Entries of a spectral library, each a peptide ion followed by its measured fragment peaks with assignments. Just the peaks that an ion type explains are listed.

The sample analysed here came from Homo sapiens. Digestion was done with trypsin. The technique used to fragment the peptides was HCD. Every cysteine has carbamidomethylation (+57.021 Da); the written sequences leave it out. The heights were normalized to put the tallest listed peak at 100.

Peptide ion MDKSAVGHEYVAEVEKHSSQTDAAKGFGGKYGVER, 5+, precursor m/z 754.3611
413.697;22 = b8++
460.251;17 = y4
478.218;50 = b9++
533.239;15 = b5
535.274;39 = y10++
559.748;24 = b10++
599.322;26 = y11++
609.285;17 = b11++
623.311;29 = y5
644.802;16 = b12++
665.660;40 = y19+++
670.357;29 = y13++
689.335;18 = b7
750.757;17 = prec-H2O^5
750.968;18 = prec-NH3^5
751.166;27 = prec-NH3^5 13C
751.370;32 = y21+++
778.388;19 = y15++
784.394;19 = y22+++
784.729;32 = y22+++ 13C
808.425;20 = y7
826.386;19 = b8
827.410;29 = y23+++
851.088;51 = y24+++
865.454;56 = y8
884.105;25 = y25+++
885.942;35 = y17++
929.455;84 = y18++
938.469;36 = y26+++
981.482;19 = y27+++
997.986;64 = y19++
1012.517;29 = y9
1069.538;100 = y10
1126.552;15 = y21++
1197.626;19 = y11
Reliability: 0.90

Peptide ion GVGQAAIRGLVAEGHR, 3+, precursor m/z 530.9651
110.071;17 = imm(H)
112.087;1 = imm(R-NH3)
129.102;100 = a2
143.118;2 = internal-GL-CO
157.097;18 = b2
157.108;1 = y1-H2O
158.092;1 = y1-NH3
171.112;1 = internal-GL
175.119;19 = y1
186.087;8 = internal-GQ
214.119;1 = b3
257.124;3 = internal-GQA
341.217;2 = internal-GLVA
369.199;12 = y3
497.780;2 = y9++
498.241;3 = y4
554.319;4 = y10++
569.279;9 = y5
581.330;1 = y11-NH3++
589.841;14 = y11++
616.846;3 = y12-NH3++
625.359;34 = y12++
668.345;5 = y6
680.874;3 = y13-NH3++
689.390;6 = y13++
700.377;3 = b15-NH3++
708.892;1 = b15++
709.385;11 = y14-NH3++
717.898;77 = y14++
838.444;5 = y8
Reliability: 0.99

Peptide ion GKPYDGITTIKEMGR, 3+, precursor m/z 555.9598
136.075;88 = imm(Y)
169.097;31 = b2-NH3
175.119;45 = y1
186.123;53 = b2
232.141;7 = y2
310.661;8 = y5++
336.120;21 = internal-YDG
363.179;23 = y3
376.150;29 = internal-PYD
433.170;37 = internal-PYDG
468.253;9 = y8++
492.220;40 = y4
494.251;11 = y13+++
546.256;7 = internal-PYDGI
553.301;22 = y10++
610.819;23 = y11++
611.318;26 = y11++ 13C
620.318;65 = y5
692.349;35 = y12++
732.357;7 = y13-NH3++
733.401;22 = y6
740.874;23 = y13++
816.434;6 = y7-H2O
834.445;40 = y7
935.492;100 = y8
1105.604;26 = y10
1220.627;32 = y11
1383.695;10 = y12
Reliability: 0.99